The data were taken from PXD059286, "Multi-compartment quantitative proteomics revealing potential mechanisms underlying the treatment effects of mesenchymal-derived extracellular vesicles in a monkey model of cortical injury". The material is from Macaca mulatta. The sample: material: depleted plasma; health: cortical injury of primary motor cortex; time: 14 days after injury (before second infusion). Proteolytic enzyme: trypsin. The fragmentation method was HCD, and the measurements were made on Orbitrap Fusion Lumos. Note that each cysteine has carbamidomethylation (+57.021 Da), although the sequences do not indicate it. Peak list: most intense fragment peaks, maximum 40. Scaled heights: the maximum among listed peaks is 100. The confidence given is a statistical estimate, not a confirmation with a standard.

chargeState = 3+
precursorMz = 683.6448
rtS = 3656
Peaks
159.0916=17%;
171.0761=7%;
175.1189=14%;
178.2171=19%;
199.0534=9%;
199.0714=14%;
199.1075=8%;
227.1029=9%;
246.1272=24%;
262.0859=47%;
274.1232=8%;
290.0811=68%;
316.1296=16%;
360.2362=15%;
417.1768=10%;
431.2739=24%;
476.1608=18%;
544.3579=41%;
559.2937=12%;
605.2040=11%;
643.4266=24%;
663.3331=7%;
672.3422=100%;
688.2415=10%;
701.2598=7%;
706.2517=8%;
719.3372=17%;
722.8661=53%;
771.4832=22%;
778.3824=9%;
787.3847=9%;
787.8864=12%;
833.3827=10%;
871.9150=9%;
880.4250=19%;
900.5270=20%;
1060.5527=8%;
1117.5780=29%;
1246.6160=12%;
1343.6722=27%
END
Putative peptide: CEWETPEGCEQVLAGKR - confident
Mods: only the fixed ones
Monoisotopic mass: 2047.9092 Da
Precursor error: +1.7 ppm
Share of listed intensity explained: 87%
Backbone bonds with an ion: 14 of 16
Residues whose order the peaks leave open: C1-E2, G15-K16
Interpreted peaks: {"Imm-W": 159.09, "y1+": 175.12, "internal TP": 199.11, "internal PE": 227.10, "a2+": 262.09, "b2+": 290.08, "internal EW": 316.13, "y3+": 360.24, "internal WET": 417.18, "y4+": 431.27, "b3+": 476.16, "y5+": 544.36, "y10++": 559.29, "b4+": 605.20, "y6+": 643.43, "y12-H2O++": 663.33, "y12++": 672.34, "b5-H2O+": 688.24, "internal PEGCEQ": 701.26, "b5+": 706.25, "y13++": 722.87, "y7+": 771.48, "y14-H2O++": 778.38, "y14++": 787.38, "y14++ 13C": 787.89, "y15-NH3++": 871.92, "y15++": 880.43, "y8+": 900.53, "y9+": 1060.55, "y10+": 1117.58, "y11+": 1246.62, "y12+": 1343.67}